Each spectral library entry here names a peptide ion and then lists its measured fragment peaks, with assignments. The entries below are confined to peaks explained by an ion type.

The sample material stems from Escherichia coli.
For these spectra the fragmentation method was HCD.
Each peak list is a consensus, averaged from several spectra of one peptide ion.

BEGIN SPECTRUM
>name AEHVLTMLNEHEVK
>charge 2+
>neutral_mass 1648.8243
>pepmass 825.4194
* (129.102 13.62) "y1-H2O"
* (130.086 8.75) "y1-NH3"
* (147.113 11.39) "y1"
* (246.181 8.11) "y2"
* (320.135 18.48) "b3-H2O"
* (338.145 100.00) "b3"
* (357.215 9.04) "y3-H2O"
* (409.219 12.58) "a4"
* (437.214 47.61) "b4"
* (512.284 16.19) "y4"
* (550.297 15.68) "b5"
* (633.334 4.55) "b6-H2O"
* (651.346 5.58) "b6"
* (725.378 9.03) "y12(2+)"
* (755.367 11.07) "y6"
* (756.382 5.24) "y6+i"
* (868.451 7.63) "y7"
* (999.493 14.26) "y8"
* (1100.541 25.97) "y9"
* (1213.620 45.13) "y10"
* (1312.692 13.50) "y11"
END SPECTRUM
Reliability: secure, 99%